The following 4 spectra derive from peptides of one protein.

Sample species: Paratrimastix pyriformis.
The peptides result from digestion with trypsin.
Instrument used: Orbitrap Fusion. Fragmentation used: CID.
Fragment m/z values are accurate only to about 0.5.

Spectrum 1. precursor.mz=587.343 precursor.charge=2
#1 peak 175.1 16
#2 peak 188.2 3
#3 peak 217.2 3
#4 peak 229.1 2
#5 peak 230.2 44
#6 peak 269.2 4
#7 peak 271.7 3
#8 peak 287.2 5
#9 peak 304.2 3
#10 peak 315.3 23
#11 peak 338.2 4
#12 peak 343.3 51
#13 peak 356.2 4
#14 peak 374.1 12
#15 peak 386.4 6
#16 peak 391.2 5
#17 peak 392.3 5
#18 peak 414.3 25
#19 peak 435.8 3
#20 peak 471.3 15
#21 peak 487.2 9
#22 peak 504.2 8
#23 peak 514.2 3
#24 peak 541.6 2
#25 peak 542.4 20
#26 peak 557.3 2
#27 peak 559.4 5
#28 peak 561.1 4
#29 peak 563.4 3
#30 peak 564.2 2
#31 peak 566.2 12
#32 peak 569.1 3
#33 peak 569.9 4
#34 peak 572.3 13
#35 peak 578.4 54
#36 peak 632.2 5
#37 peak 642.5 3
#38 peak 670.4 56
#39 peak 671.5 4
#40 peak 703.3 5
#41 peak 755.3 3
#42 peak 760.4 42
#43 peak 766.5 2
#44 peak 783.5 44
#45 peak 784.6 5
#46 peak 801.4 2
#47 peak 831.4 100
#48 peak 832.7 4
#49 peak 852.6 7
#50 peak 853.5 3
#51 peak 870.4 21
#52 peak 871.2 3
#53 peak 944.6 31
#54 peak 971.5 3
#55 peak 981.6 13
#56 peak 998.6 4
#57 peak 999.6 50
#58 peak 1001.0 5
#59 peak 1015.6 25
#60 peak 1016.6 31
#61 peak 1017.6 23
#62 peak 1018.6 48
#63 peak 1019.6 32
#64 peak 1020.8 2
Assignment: (tmt)-LAGAQLSER, probability 99%
Annotated peaks:
#1 peak 175.1 16 "y1"
#2 peak 188.2 3 "?"
#3 peak 217.2 3 "?"
#4 peak 229.1 2 "?"
#5 peak 230.2 44 "?"
#6 peak 269.2 4 "?"
#7 peak 271.7 3 "?"
#8 peak 287.2 5 "y2-NH3"
#9 peak 304.2 3 "y2"
#10 peak 315.3 23 "a1"
#11 peak 338.2 4 "?"
#12 peak 343.3 51 "b1"
#13 peak 356.2 4 "?"
#14 peak 374.1 12 "y3-NH3"
#15 peak 386.4 6 "a2"
#16 peak 391.2 5 "y3"
#17 peak 392.3 5 "?"
#18 peak 414.3 25 "b2"
#19 peak 435.8 3 "?"
#20 peak 471.3 15 "b3"
#21 peak 487.2 9 "y4-NH3"
#22 peak 504.2 8 "y4"
#23 peak 514.2 3 "?"
#24 peak 541.6 2 "?"
#25 peak 542.4 20 "b4"
#26 peak 557.3 2 "?"
#27 peak 559.4 5 "?"
#28 peak 561.1 4 "?"
#29 peak 563.4 3 "?"
#30 peak 564.2 2 "?"
#31 peak 566.2 12 "?"
#32 peak 569.1 3 "?"
#33 peak 569.9 4 "?"
#34 peak 572.3 13 "?"
#35 peak 578.4 54 "precursor-H2O 2+"
#36 peak 632.2 5 "?"
#37 peak 642.5 3 "a5"
#38 peak 670.4 56 "b5"
#39 peak 671.5 4 "b5 isotope"
#40 peak 703.3 5 "?"
#41 peak 755.3 3 "?"
#42 peak 760.4 42 "y7"
#43 peak 766.5 2 "b6-NH3"
#44 peak 783.5 44 "b6"
#45 peak 784.6 5 "b6 isotope"
#46 peak 801.4 2 "?"
#47 peak 831.4 100 "y8"
#48 peak 832.7 4 "?"
#49 peak 852.6 7 "b7-H2O"
#50 peak 853.5 3 "?"
#51 peak 870.4 21 "b7"
#52 peak 871.2 3 "?"
#53 peak 944.6 31 "?"
#54 peak 971.5 3 "?"
#55 peak 981.6 13 "b8-H2O"
#56 peak 998.6 4 "?"
#57 peak 999.6 50 "b8"
#58 peak 1001.0 5 "?"
#59 peak 1015.6 25 "?"
#60 peak 1016.6 31 "?"
#61 peak 1017.6 23 "?"
#62 peak 1018.6 48 "?"
#63 peak 1019.6 32 "?"
#64 peak 1020.8 2 "?"

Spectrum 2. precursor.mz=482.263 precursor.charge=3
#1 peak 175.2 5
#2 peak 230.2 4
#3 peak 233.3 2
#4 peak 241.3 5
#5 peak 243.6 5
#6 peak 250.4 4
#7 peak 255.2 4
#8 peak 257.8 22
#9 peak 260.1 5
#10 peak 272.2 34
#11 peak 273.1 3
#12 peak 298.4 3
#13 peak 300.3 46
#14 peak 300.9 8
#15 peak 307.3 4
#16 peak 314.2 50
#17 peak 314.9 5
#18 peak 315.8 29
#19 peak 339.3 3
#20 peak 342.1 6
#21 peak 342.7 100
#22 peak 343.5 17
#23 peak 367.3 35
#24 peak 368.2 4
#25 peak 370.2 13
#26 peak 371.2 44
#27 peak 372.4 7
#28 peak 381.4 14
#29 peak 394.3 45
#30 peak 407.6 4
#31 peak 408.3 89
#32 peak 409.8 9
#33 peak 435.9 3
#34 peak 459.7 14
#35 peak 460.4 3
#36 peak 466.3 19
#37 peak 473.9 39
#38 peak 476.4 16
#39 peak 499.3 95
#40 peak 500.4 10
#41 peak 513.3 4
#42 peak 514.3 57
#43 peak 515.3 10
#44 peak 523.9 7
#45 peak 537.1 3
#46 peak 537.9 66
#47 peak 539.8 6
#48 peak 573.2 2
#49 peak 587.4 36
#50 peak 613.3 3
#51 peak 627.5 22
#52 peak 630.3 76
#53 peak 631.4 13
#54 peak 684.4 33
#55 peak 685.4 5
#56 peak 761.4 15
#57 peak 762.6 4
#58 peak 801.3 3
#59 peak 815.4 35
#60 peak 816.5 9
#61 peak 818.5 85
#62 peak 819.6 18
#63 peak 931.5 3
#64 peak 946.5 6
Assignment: (tmt)-HFLGMMQVPR, probability 99%
Annotated peaks:
#1 peak 175.2 5 "y1"
#2 peak 230.2 4 "?"
#3 peak 233.3 2 "?"
#4 peak 241.3 5 "?"
#5 peak 243.6 5 "?"
#6 peak 250.4 4 "?"
#7 peak 255.2 4 "y2-NH3"
#8 peak 257.8 22 "b2 2+"
#9 peak 260.1 5 "?"
#10 peak 272.2 34 "y2"
#11 peak 273.1 3 "?"
#12 peak 298.4 3 "?"
#13 peak 300.3 46 "?"
#14 peak 300.9 8 "?"
#15 peak 307.3 4 "?"
#16 peak 314.2 50 "b3 2+"
#17 peak 314.9 5 "?"
#18 peak 315.8 29 "y5 2+"
#19 peak 339.3 3 "a1"
#20 peak 342.1 6 "?"
#21 peak 342.7 100 "b4 2+"
#22 peak 343.5 17 "?"
#23 peak 367.3 35 "b1"
#24 peak 368.2 4 "b1 isotope"
#25 peak 370.2 13 "?"
#26 peak 371.2 44 "y3"
#27 peak 372.4 7 "y3 isotope"
#28 peak 381.4 14 "y6 2+"
#29 peak 394.3 45 "?"
#30 peak 407.6 4 "?"
#31 peak 408.3 89 "b5 2+"
#32 peak 409.8 9 "y7 2+"
#33 peak 435.9 3 "?"
#34 peak 459.7 14 "?"
#35 peak 460.4 3 "?"
#36 peak 466.3 19 "y8 2+"
#37 peak 473.9 39 "b6 2+"
#38 peak 476.4 16 "precursor-H2O 3+"
#39 peak 499.3 95 "y4"
#40 peak 500.4 10 "y4 isotope"
#41 peak 513.3 4 "?"
#42 peak 514.3 57 "b2"
#43 peak 515.3 10 "b2 isotope"
#44 peak 523.9 7 "?"
#45 peak 537.1 3 "?"
#46 peak 537.9 66 "b7 2+"
#47 peak 539.8 6 "y9 2+"
#48 peak 573.2 2 "?"
#49 peak 587.4 36 "b8 2+"
#50 peak 613.3 3 "y5-NH3"
#51 peak 627.5 22 "b3 or b9-NH3 2+"
#52 peak 630.3 76 "y5"
#53 peak 631.4 13 "y5 isotope"
#54 peak 684.4 33 "b4"
#55 peak 685.4 5 "b4 isotope"
#56 peak 761.4 15 "y6"
#57 peak 762.6 4 "?"
#58 peak 801.3 3 "y7-NH3"
#59 peak 815.4 35 "b5"
#60 peak 816.5 9 "b5 isotope"
#61 peak 818.5 85 "y7"
#62 peak 819.6 18 "y7 isotope"
#63 peak 931.5 3 "y8"
#64 peak 946.5 6 "b6"

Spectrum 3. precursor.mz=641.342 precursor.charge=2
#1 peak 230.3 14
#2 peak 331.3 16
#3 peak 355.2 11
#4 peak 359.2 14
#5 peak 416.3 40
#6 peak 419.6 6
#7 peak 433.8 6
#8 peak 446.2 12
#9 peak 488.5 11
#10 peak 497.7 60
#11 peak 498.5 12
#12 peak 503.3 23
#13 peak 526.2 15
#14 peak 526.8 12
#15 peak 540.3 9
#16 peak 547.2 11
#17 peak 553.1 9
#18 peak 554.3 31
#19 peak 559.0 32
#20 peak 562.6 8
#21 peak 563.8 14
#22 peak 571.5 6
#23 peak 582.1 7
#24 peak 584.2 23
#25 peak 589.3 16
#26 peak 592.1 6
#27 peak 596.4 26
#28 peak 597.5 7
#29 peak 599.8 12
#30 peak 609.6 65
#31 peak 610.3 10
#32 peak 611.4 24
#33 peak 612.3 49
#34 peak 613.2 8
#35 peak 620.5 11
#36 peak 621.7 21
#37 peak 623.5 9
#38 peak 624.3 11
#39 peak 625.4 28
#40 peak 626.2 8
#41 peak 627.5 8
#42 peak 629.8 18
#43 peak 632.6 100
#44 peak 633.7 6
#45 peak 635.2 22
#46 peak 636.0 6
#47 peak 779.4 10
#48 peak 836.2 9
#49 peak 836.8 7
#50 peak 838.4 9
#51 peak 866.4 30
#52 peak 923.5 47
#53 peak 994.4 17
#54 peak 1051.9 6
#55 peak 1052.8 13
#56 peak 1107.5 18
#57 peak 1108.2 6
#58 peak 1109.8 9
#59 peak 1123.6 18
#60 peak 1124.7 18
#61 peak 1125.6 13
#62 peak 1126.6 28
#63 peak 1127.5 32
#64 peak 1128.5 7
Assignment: (tmt)-ESGHPEQIR, probability 98%
Annotated peaks:
#1 peak 230.3 14 "?"
#2 peak 331.3 16 "a1"
#3 peak 355.2 11 "?"
#4 peak 359.2 14 "b1"
#5 peak 416.3 40 "y3"
#6 peak 419.6 6 "?"
#7 peak 433.8 6 "b6 2+"
#8 peak 446.2 12 "b2"
#9 peak 488.5 11 "?"
#10 peak 497.7 60 "b7 2+"
#11 peak 498.5 12 "?"
#12 peak 503.3 23 "b3"
#13 peak 526.2 15 "?"
#14 peak 526.8 12 "?"
#15 peak 540.3 9 "?"
#16 peak 547.2 11 "?"
#17 peak 553.1 9 "?"
#18 peak 554.3 31 "b8 2+"
#19 peak 559.0 32 "?"
#20 peak 562.6 8 "?"
#21 peak 563.8 14 "?"
#22 peak 571.5 6 "?"
#23 peak 582.1 7 "?"
#24 peak 584.2 23 "?"
#25 peak 589.3 16 "?"
#26 peak 592.1 6 "?"
#27 peak 596.4 26 "?"
#28 peak 597.5 7 "?"
#29 peak 599.8 12 "?"
#30 peak 609.6 65 "?"
#31 peak 610.3 10 "?"
#32 peak 611.4 24 "?"
#33 peak 612.3 49 "?"
#34 peak 613.2 8 "?"
#35 peak 620.5 11 "?"
#36 peak 621.7 21 "?"
#37 peak 623.5 9 "?"
#38 peak 624.3 11 "y5-H2O"
#39 peak 625.4 28 "y5-NH3"
#40 peak 626.2 8 "y5-NH3 isotope"
#41 peak 627.5 8 "?"
#42 peak 629.8 18 "?"
#43 peak 632.6 100 "precursor-H2O 2+"
#44 peak 633.7 6 "?"
#45 peak 635.2 22 "?"
#46 peak 636.0 6 "?"
#47 peak 779.4 10 "y6"
#48 peak 836.2 9 "?"
#49 peak 836.8 7 "?"
#50 peak 838.4 9 "a6"
#51 peak 866.4 30 "b6"
#52 peak 923.5 47 "y8"
#53 peak 994.4 17 "b7"
#54 peak 1051.9 6 "?"
#55 peak 1052.8 13 "?"
#56 peak 1107.5 18 "b8"
#57 peak 1108.2 6 "?"
#58 peak 1109.8 9 "?"
#59 peak 1123.6 18 "?"
#60 peak 1124.7 18 "?"
#61 peak 1125.6 13 "?"
#62 peak 1126.6 28 "?"
#63 peak 1127.5 32 "?"
#64 peak 1128.5 7 "?"

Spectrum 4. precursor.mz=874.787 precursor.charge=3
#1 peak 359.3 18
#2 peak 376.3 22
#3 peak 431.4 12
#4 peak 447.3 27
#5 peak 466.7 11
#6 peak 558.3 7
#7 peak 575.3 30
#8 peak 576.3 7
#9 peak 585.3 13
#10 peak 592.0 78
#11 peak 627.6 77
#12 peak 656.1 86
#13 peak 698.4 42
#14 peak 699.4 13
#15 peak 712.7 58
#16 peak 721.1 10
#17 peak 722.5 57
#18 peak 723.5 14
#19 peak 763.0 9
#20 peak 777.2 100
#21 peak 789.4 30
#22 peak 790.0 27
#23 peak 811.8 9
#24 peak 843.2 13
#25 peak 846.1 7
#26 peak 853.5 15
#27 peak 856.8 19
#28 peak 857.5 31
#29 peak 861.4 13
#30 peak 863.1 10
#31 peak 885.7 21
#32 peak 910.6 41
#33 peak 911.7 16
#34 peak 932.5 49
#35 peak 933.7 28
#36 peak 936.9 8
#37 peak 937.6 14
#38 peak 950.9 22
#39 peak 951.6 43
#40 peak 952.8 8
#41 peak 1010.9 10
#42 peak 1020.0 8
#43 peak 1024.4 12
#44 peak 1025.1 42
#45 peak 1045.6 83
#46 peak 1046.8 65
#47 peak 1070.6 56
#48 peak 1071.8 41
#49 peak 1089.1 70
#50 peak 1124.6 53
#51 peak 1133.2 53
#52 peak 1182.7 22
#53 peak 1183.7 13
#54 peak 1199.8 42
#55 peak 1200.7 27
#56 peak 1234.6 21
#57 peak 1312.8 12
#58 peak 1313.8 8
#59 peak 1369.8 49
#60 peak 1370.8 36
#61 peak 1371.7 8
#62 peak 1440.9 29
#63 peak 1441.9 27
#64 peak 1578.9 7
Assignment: (tmt)-EPEIYAIHAGLEC(cam)GMFQAK(tmt), probability 99%
Annotated peaks:
#1 peak 359.3 18 "b1"
#2 peak 376.3 22 "y1"
#3 peak 431.4 12 "b5 2+"
#4 peak 447.3 27 "y2"
#5 peak 466.7 11 "?"
#6 peak 558.3 7 "?"
#7 peak 575.3 30 "y3"
#8 peak 576.3 7 "y3 isotope"
#9 peak 585.3 13 "b3"
#10 peak 592.0 78 "b8 2+"
#11 peak 627.6 77 "b9 2+"
#12 peak 656.1 86 "b10 2+"
#13 peak 698.4 42 "b4"
#14 peak 699.4 13 "b4 isotope"
#15 peak 712.7 58 "b11 2+"
#16 peak 721.1 10 "y11 2+"
#17 peak 722.5 57 "y4"
#18 peak 723.5 14 "y4 isotope"
#19 peak 763.0 9 "?"
#20 peak 777.2 100 "b12 2+"
#21 peak 789.4 30 "y12 2+"
#22 peak 790.0 27 "?"
#23 peak 811.8 9 "?"
#24 peak 843.2 13 "?"
#25 peak 846.1 7 "y13 2+"
#26 peak 853.5 15 "y5"
#27 peak 856.8 19 "?"
#28 peak 857.5 31 "?"
#29 peak 861.4 13 "?"
#30 peak 863.1 10 "?"
#31 peak 885.7 21 "b14 2+"
#32 peak 910.6 41 "y6"
#33 peak 911.7 16 "y6 isotope"
#34 peak 932.5 49 "b6"
#35 peak 933.7 28 "b6 isotope"
#36 peak 936.9 8 "?"
#37 peak 937.6 14 "?"
#38 peak 950.9 22 "b15 2+"
#39 peak 951.6 43 "?"
#40 peak 952.8 8 "?"
#41 peak 1010.9 10 "?"
#42 peak 1020.0 8 "y16 2+"
#43 peak 1024.4 12 "b16 2+"
#44 peak 1025.1 42 "?"
#45 peak 1045.6 83 "b7"
#46 peak 1046.8 65 "b7 isotope"
#47 peak 1070.6 56 "y7"
#48 peak 1071.8 41 "y7 isotope"
#49 peak 1089.1 70 "?"
#50 peak 1124.6 53 "?"
#51 peak 1133.2 53 "?"
#52 peak 1182.7 22 "b8"
#53 peak 1183.7 13 "b8 isotope"
#54 peak 1199.8 42 "y8"
#55 peak 1200.7 27 "y8 isotope"
#56 peak 1234.6 21 "?"
#57 peak 1312.8 12 "y9"
#58 peak 1313.8 8 "y9 isotope"
#59 peak 1369.8 49 "y10"
#60 peak 1370.8 36 "y10 isotope"
#61 peak 1371.7 8 "?"
#62 peak 1440.9 29 "y11"
#63 peak 1441.9 27 "y11 isotope"
#64 peak 1578.9 7 "?"

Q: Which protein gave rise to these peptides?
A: Aminoacyl-histidine dipeptidase (PAPYR_4967, A0ABQ8UIW2).

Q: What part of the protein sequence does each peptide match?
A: HFLGMMQVPR (21-30), ESGHPEQIR (31-39), LAGAQLSER (398-406), EPEIYAIHAGLECGMFQAK (436-454).

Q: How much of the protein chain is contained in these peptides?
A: 9% of the protein: 47 of 497 residues.